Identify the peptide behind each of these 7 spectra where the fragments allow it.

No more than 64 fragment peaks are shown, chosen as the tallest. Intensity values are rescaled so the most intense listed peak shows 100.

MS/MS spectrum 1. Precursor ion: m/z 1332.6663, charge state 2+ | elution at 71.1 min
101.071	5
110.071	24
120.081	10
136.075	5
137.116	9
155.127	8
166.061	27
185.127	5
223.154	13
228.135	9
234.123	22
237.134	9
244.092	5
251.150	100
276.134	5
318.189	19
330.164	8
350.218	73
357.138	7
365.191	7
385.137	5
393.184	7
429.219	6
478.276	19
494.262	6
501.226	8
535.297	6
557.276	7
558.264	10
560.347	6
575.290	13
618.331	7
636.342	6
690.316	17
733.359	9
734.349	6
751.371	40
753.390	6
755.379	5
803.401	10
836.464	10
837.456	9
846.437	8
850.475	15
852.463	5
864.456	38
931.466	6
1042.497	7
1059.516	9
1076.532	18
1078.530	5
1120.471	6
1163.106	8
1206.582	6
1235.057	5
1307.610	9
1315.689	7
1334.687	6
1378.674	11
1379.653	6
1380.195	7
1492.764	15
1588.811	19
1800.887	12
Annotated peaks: y1 +K(+8.01) at 155.127 | y2 +Y at 318.189 | y4 +QE at 575.290 | y5 +D at 690.316 | y6 +L at 803.401 | y7 +Q at 931.466 | y8 +Q at 1059.516 | y9 +F at 1206.582 | y11 +AT at 1378.674 | y13 +PI at 1588.811 | y15 +PD at 1800.887 | b2 +IH at 251.150 | b3 +V at 350.218 | b4 +Q at 478.276 | b5 +G at 535.297 | b6 +T at 636.342 | b7 +D at 751.371 | b8 +L at 864.456 | b10 +PD at 1076.532 | y1-H2O at 137.116 | y3-H2O at 429.219 | y4-H2O at 557.276 | y4-NH3 at 558.264 | y8-NH3 at 1042.497 | b6-H2O at 618.331 | b7-H2O at 733.359 | b7-NH3 at 734.349 | b8-H2O at 846.437 | a2 at 223.154 | a8 at 836.464 | IA internal at 185.127 | VQ internal at 228.135 | HV internal at 237.134 | DQ internal at 244.092 | FQ internal at 276.134 | TDL internal at 330.164 | HVQ internal at 365.191 | PDPIA internal at 494.262 | imm Q at 101.071 | imm H at 110.071 | imm F at 120.081 | imm Y at 136.075
Best candidate: IHVQGTDLPDPIATFQQLDQEYK(+8.01)
Probability: 90%
Calculated monoisotopic mass: 2663.3322 Da; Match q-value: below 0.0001; Measured neutral mass: 2663.318 Da

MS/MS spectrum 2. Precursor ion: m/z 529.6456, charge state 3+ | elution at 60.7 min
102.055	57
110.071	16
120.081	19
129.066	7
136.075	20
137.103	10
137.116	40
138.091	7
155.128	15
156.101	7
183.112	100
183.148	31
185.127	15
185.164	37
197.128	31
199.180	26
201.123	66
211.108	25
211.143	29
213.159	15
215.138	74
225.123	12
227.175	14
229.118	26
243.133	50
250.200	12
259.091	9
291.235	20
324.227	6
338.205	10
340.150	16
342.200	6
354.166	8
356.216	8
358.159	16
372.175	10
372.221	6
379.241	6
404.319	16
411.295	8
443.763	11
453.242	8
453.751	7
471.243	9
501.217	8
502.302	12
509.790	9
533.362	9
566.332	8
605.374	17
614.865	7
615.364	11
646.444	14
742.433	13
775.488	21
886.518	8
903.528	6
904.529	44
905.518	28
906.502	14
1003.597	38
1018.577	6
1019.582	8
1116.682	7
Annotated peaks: y1 +K(+8.01) at 155.128 | y2 +K(+8.01) at 291.235 | y3 +L at 404.319 | y4 +E at 533.362 | y5 +L at 646.444 | y6 +E at 775.488 | y7 +E at 904.529 | y8 +V at 1003.597 | y8^2 at 502.302 | y9 +I at 1116.682 | b2 +EV at 229.118 | b3 +E at 358.159 | b4 +I at 471.243 | y1-H2O at 137.116 | y6-H2O^2 at 379.241 | y7-H2O at 886.518 | y7-H2O^2 at 443.763 | b2-H2O at 211.108 | b3-H2O at 340.150 | a1 at 102.055 | a2 at 201.123 | EII-H2O internal at 338.205 | VEI internal at 342.200 | EEL-H2O internal at 354.166 | EII internal at 356.216 | EEL internal at 372.175 | EELE internal at 501.217
Best candidate: EVEIIVEELELK(+8.01)K(+8.01)
Probability: 99%
Calculated monoisotopic mass: 1585.9149 Da; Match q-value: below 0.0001; Measured neutral mass: 1585.915 Da

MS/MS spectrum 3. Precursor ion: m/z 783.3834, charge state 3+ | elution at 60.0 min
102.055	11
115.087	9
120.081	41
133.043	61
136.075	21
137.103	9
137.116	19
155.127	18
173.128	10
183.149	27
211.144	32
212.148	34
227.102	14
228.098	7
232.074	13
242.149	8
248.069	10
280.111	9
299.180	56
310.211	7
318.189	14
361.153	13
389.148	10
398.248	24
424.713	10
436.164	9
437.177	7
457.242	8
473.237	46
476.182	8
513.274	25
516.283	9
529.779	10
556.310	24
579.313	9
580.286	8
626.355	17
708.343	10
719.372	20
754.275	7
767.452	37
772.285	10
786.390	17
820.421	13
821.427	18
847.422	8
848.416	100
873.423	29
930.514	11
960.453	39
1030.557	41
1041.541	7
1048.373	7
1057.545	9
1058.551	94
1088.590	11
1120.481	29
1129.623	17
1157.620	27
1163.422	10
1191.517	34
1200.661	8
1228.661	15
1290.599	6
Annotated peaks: y1 +K(+8.01) at 155.127 | y2 +G at 212.148 | y3 +S at 299.180 | y4 +V at 398.248 | y5 +D at 513.274 | y6 +L at 626.355 | y7 +C(+57.02) at 786.390 | y8 +S at 873.423 | y9 +S at 960.453 | y10 +C(+57.02) at 1120.481 | y11 +A at 1191.517 | y12 +V at 1290.599 | b4 at 556.310 | b5 +Y at 719.372 | b6 +E at 848.416 | b6^2 at 424.713 | b7^2 +P at 473.237 | b8 +L at 1058.551 | b8^2 at 529.779 | b9 +V at 1157.620 | b9^2 at 579.313 | b10 +A at 1228.661 | y1-H2O at 137.116 | a6 at 820.421 | a8 at 1030.557 | a9 at 1129.623 | a10 at 1200.661 | PL-CO internal at 183.149 | PL internal at 211.144 | EP internal at 227.102 | AC(+57.02) internal at 232.074 | C(+57.02)S internal at 248.069 | PLV internal at 310.211 | SC(+57.02)L internal at 361.153 | C(+57.02)LD internal at 389.148 | SC(+57.02)LD internal at 476.182 | imm E at 102.055 | imm F at 120.081 | imm C(cam) at 133.043 | imm Y at 136.075
Best candidate: FR(+10.01)IEYEPLVAC(+57.02)SSC(+57.02)LDVSGK(+8.01)
Probability: 99%
Calculated monoisotopic mass: 2347.1307 Da; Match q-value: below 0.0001; Measured neutral mass: 2347.128 Da

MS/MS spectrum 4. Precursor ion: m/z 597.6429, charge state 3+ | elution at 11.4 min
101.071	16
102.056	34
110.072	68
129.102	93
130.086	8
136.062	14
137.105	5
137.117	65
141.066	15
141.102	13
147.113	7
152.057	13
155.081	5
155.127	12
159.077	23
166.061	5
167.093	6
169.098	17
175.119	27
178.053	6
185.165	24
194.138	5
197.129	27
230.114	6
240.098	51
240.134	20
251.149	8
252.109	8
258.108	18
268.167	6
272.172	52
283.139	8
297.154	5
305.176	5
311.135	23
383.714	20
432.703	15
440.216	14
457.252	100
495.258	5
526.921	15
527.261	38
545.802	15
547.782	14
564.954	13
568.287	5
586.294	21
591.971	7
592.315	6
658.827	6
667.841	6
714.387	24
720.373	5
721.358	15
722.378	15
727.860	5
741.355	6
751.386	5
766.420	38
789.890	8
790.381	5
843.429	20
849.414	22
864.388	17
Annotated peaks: y1 +R at 175.119 | y4 +PGQ at 457.252 | y5 +E at 586.294 | y6 +K at 714.387 | y7 +E at 843.429 | y13^2 at 789.890 | y13^3 at 526.921 | b5 at 592.315 | b6 +Q at 720.373 | b7 +E at 849.414 | b11^2 at 667.841 | y5-H2O at 568.287 | y9-H2O^2 at 527.261 | b11-H2O^2 at 658.827 | a2 at 185.165 | precursor-NH3^3 at 591.971 | PGQ internal at 283.139 | imm Q at 101.071 | imm E at 102.056 | imm H at 110.072
Best candidate: VLH(+57.02)NAQEVEKEPGQR
Probability: 50%
Measured neutral mass: 1789.907 Da

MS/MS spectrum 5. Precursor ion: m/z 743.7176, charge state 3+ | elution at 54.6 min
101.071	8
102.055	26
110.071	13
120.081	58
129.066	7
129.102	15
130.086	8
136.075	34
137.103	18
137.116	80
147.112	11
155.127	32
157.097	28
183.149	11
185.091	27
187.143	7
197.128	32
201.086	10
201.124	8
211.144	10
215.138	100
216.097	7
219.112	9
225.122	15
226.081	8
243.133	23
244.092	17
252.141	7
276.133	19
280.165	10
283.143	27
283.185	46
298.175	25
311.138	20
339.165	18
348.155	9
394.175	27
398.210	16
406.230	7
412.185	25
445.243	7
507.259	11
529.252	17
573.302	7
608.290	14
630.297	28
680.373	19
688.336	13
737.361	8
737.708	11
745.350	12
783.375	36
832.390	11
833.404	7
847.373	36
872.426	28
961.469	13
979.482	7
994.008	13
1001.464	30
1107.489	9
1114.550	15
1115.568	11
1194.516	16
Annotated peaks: y1 +K(+8.01) at 155.127 | y3 +GA at 283.185 | y4 +D at 398.210 | y5 +M at 529.252 | y6 +T at 630.297 | y8 +EL at 872.426 | y9 +E at 1001.464 | y10 +L at 1114.550 | y17^2 at 994.008 | b2 +EL at 243.133 | b6 at 737.361 | b8 +LE at 979.482 | y1-H2O at 137.116 | b2-H2O at 225.122 | b3-H2O at 339.165 | b7-NH3 at 833.404 | b8-H2O at 961.469 | a1 at 102.055 | a2 at 215.138 | precursor-H2O^3 at 737.708 | DGA internal at 244.092
Best candidate: ELNEDK(+8.01)LEK(+8.01)LEELTMDGAK(+8.01)
Probability: 99%
Calculated monoisotopic mass: 2228.1308 Da; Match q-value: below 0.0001; Measured neutral mass: 2228.131 Da

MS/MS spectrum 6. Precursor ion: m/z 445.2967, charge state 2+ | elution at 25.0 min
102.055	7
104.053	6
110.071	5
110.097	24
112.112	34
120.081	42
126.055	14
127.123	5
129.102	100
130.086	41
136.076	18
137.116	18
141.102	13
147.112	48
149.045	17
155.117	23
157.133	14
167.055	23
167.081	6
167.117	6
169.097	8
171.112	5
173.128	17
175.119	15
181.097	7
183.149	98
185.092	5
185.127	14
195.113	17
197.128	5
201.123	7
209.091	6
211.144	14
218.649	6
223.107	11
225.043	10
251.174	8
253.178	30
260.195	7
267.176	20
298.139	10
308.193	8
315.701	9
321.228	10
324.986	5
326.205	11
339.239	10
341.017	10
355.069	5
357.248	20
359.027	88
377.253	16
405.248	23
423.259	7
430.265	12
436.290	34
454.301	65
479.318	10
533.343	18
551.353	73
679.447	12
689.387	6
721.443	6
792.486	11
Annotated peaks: y1 +K at 147.112 | y2 +I at 260.195 | y3 +P at 357.248 | y4 +P at 454.301 | y5 +P at 551.353 | y6 +K at 679.447 | b2 +(+26.02)-AL at 211.144 | b3 +K at 339.239 | b4 +P at 436.290 | b4^2 at 218.649 | b5 +P at 533.343 | b5^2 at 267.176 | b6^2 +P at 315.701 | y1-H2O at 129.102 | y1-NH3 at 130.086 | b3-H2O at 321.228 | a2 at 183.149 | PPI internal at 308.193 | PPPI internal at 405.248
Best candidate: (+26.02)-ALKPPPIK
Probability: 85%
Calculated monoisotopic mass: 888.5797 Da; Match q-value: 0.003; Measured neutral mass: 888.579 Da

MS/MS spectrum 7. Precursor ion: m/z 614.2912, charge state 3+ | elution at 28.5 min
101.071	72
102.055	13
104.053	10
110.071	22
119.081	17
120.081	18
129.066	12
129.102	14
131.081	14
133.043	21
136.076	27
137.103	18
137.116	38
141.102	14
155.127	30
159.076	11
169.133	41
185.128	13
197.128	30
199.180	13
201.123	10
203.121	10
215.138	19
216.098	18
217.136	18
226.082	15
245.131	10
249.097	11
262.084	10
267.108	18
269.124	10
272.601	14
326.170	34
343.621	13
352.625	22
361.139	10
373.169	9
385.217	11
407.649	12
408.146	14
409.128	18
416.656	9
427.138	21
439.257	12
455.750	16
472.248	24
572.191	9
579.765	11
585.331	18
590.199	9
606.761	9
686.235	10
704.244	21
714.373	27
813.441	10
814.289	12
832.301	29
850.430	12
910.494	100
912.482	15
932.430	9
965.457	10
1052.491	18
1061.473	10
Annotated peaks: y1 +K(+8.01) at 155.127 | y3 +TE at 385.217 | y4 +S at 472.248 | y5 +L at 585.331 | y6 +E at 714.373 | y7 +V at 813.441 | y8 +P at 910.494 | y8^2 at 455.750 | b2 +EH at 267.108 | b3 +C(+57.02) at 427.138 | b4 +Y at 590.199 | b5 +N at 704.244 | b5^2 at 352.625 | b6 +Q at 832.301 | b6^2 at 416.656 | y1-H2O at 137.116 | b2-H2O at 249.097 | b3-H2O at 409.128 | b4-H2O at 572.191 | b5-H2O at 686.235 | b5-H2O^2 at 343.621 | b6-H2O at 814.289 | b6-H2O^2 at 407.649 | a1 at 102.055 | VP-CO internal at 169.133 | VP internal at 197.128 | LS internal at 201.123 | PVE internal at 326.170 | imm Q at 101.071 | imm H at 110.071 | imm C(cam) at 133.043 | imm Y at 136.076
Best candidate: EHC(+57.02)YNQVPVELSTEK(+8.01)
Probability: 99%
Calculated monoisotopic mass: 1839.8553 Da; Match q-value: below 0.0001; Measured neutral mass: 1839.852 Da

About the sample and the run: Species of origin: Homo sapiens. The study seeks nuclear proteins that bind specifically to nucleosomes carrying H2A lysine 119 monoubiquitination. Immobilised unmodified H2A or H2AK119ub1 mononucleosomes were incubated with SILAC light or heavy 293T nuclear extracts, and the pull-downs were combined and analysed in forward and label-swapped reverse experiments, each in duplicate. Digestion was done with trypsin. MS2 spectra: HCD, acquired on Q Exactive.